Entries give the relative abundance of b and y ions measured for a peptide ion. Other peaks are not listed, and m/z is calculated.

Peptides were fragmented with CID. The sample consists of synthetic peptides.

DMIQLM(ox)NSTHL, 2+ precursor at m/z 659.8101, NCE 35
<peaks>
mz:247.075 int:28 b2+
mz:269.161 int:9 y2+
mz:286.145 int:6 y5++
mz:360.159 int:26 b3+
mz:370.208 int:10 y3+
mz:416.205 int:14 y7++
mz:457.241 int:19 y4+
mz:480.234 int:18 y8++
mz:488.217 int:18 b4+
mz:536.776 int:55 y9++
mz:571.283 int:41 y5+
mz:594.263 int:100 b10++
mz:601.301 int:49 b5+
mz:602.297 int:39 y10++
mz:718.319 int:39 y6+
mz:748.337 int:15 b6+
mz:831.403 int:59 y7+
mz:862.380 int:10 b7+
mz:949.412 int:7 b8+
mz:959.461 int:59 y8+
mz:1050.459 int:4 b9+
mz:1072.546 int:13 y9+
mz:1187.518 int:3 b10+
mz:1203.586 int:1 y10+
</peaks>

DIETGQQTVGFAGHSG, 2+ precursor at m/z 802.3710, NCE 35
<peaks>
mz:229.118 int:2 b2+
mz:300.130 int:4 y3+
mz:357.152 int:14 y4+
mz:358.161 int:9 b3+
mz:366.177 int:1 y8++
mz:428.189 int:25 y5+
mz:459.209 int:6 b4+
mz:516.230 int:4 b5+
mz:573.270 int:6 y12++
mz:575.257 int:14 y6+
mz:623.794 int:23 y13++
mz:632.279 int:100 y7+
mz:644.289 int:17 b6+
mz:688.315 int:72 y14++
mz:721.339 int:13 b14++
mz:731.347 int:30 y8+
mz:744.857 int:24 y15++
mz:764.855 int:35 b15++
mz:772.347 int:28 b7+
mz:832.395 int:30 y9+
mz:873.395 int:14 b8+
mz:960.453 int:24 y10+
mz:972.463 int:33 b9+
mz:1029.485 int:8 b10+
mz:1088.512 int:9 y11+
mz:1145.533 int:20 y12+
mz:1176.553 int:22 b11+
mz:1246.581 int:21 y13+
mz:1247.590 int:26 b12+
mz:1304.612 int:2 b13+
mz:1375.624 int:4 y14+
mz:1441.671 int:1 b14+
</peaks>

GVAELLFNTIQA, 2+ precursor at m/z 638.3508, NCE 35
<peaks>
mz:218.114 int:18 y2+
mz:228.134 int:2 b3+
mz:331.198 int:6 y3+
mz:357.177 int:11 b4+
mz:432.245 int:14 y4+
mz:470.261 int:29 b5+
mz:546.288 int:54 y5+
mz:583.345 int:100 b6+
mz:693.357 int:83 y6+
mz:730.413 int:75 b7+
mz:806.441 int:29 y7+
mz:844.456 int:21 b8+
mz:919.525 int:23 y8+
mz:945.504 int:10 b9+
mz:1048.567 int:3 y9+
mz:1058.588 int:41 b10+
mz:1119.604 int:1 y10+
mz:1186.647 int:1 b11+
</peaks>

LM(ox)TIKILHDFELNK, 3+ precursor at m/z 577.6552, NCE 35
<peaks>
mz:187.624 int:1 y3++
mz:252.145 int:1 y4++
mz:261.127 int:10 b2+
mz:261.156 int:10 y2+
mz:302.180 int:1 b5++
mz:325.679 int:1 y5++
mz:358.722 int:1 b6++
mz:362.174 int:3 b3+
mz:374.240 int:6 y3+
mz:383.193 int:1 y6++
mz:415.264 int:1 b7++
mz:451.722 int:10 y7++
mz:475.258 int:5 b4+
mz:483.794 int:7 b8++
mz:503.282 int:4 y4+
mz:508.264 int:3 y8++
mz:541.307 int:13 b9++
mz:564.806 int:3 y9++
mz:603.353 int:1 b5+
mz:614.842 int:2 b10++
mz:628.854 int:7 y10++
mz:650.351 int:12 y5+
mz:679.363 int:12 b11++
mz:685.396 int:14 y11++
mz:716.438 int:4 b6+
mz:735.905 int:100 b12++
mz:735.919 int:100 y12++
mz:765.378 int:23 y6+
mz:792.926 int:14 b13++
mz:809.437 int:12 y13++
mz:829.522 int:5 b7+
mz:902.437 int:9 y7+
mz:966.581 int:1 b8+
mz:1015.521 int:4 y8+
mz:1081.607 int:1 b9+
mz:1128.605 int:2 y9+
mz:1228.676 int:1 b10+
mz:1256.700 int:1 y10+
mz:1357.718 int:1 b11+
mz:1470.802 int:1 b12+
mz:1470.832 int:1 y12+
</peaks>

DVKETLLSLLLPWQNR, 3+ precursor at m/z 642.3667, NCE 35
<peaks>
mz:209.114 int:1 y3++
mz:215.103 int:1 b2+
mz:287.148 int:1 b5++
mz:289.162 int:1 y2+
mz:302.154 int:1 y4++
mz:343.198 int:1 b3+
mz:350.680 int:16 y5++
mz:400.232 int:1 b7++
mz:407.222 int:6 y6++
mz:417.220 int:2 y3+
mz:443.748 int:1 b8++
mz:463.764 int:1 y7++
mz:472.240 int:2 b4+
mz:500.290 int:6 b9++
mz:520.306 int:1 y8++
mz:556.832 int:57 b10++
mz:563.822 int:1 y9++
mz:573.288 int:1 b5+
mz:603.300 int:6 y4+
mz:613.374 int:100 b11++
mz:620.364 int:3 y10++
mz:661.900 int:2 b12++
mz:686.372 int:1 b6+
mz:700.353 int:92 y5+
mz:727.430 int:1 y12++
mz:754.940 int:3 b13++
mz:791.951 int:1 y13++
mz:799.456 int:2 b7+
mz:813.437 int:16 y6+
mz:818.969 int:1 b14++
mz:855.999 int:1 y14++
mz:875.991 int:1 b15++
mz:886.488 int:2 b8+
mz:926.521 int:4 y7+
mz:999.572 int:5 b9+
mz:1039.605 int:1 y8+
mz:1112.656 int:11 b10+
mz:1126.637 int:2 y9+
mz:1225.740 int:7 b11+
mz:1508.872 int:1 b13+
</peaks>

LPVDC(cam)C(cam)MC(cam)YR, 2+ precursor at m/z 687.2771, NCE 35
<peaks>
mz:211.144 int:2 b2+
mz:310.213 int:3 b3+
mz:338.182 int:3 y2+
mz:395.146 int:1 y5++
mz:425.239 int:9 b4+
mz:475.161 int:3 y6++
mz:498.213 int:8 y3+
mz:532.674 int:2 y7++
mz:582.209 int:5 y8++
mz:585.270 int:3 b5+
mz:629.253 int:6 y4+
mz:630.735 int:100 y9++
mz:745.301 int:1 b6+
mz:789.284 int:9 y5+
mz:876.341 int:2 b7+
mz:949.315 int:18 y6+
mz:1036.372 int:2 b8+
mz:1064.342 int:35 y7+
mz:1163.410 int:16 y8+
mz:1199.435 int:2 b9+
mz:1260.463 int:1 y9+
</peaks>

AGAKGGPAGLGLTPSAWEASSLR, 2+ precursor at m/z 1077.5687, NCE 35
<peaks>
mz:328.198 int:2 b4+
mz:375.235 int:2 y3+
mz:385.219 int:4 b5+
mz:419.233 int:1 b11++
mz:442.241 int:9 b6+
mz:462.267 int:5 y4+
mz:475.775 int:1 b12++
mz:526.298 int:1 b13++
mz:533.304 int:18 y5+
mz:539.294 int:4 b7+
mz:610.331 int:10 b8+
mz:618.341 int:1 b15++
mz:659.344 int:1 y12++
mz:662.347 int:13 y6+
mz:667.352 int:9 b9+
mz:744.396 int:1 y14++
mz:746.899 int:1 b17++
mz:780.436 int:32 b10+
mz:808.426 int:2 y16++
mz:811.420 int:1 b18++
mz:837.458 int:10 b11+
mz:846.939 int:2 b19++
mz:848.426 int:18 y7+
mz:885.463 int:2 y18++
mz:890.455 int:1 b20++
mz:919.463 int:7 y8+
mz:933.971 int:7 b21++
mz:950.542 int:27 b12+
mz:990.513 int:3 b22++
mz:1006.495 int:7 y9+
mz:1051.589 int:45 b13+
mz:1103.548 int:100 y10+
mz:1148.642 int:1 b14+
mz:1204.596 int:50 y11+
mz:1235.674 int:3 b15+
mz:1306.711 int:4 b16+
mz:1317.680 int:12 y12+
mz:1374.701 int:66 y13+
mz:1487.785 int:9 y14+
mz:1492.791 int:2 b17+
mz:1544.807 int:19 y15+
mz:1615.844 int:2 y16+
mz:1621.833 int:5 b18+
mz:1692.870 int:2 b19+
mz:1712.897 int:9 y17+
mz:1769.918 int:5 y18+
mz:1779.902 int:1 b20+
mz:1826.940 int:7 y19+
mz:1866.934 int:1 b21+
mz:1955.035 int:1 y20+
mz:1980.019 int:1 b22+
</peaks>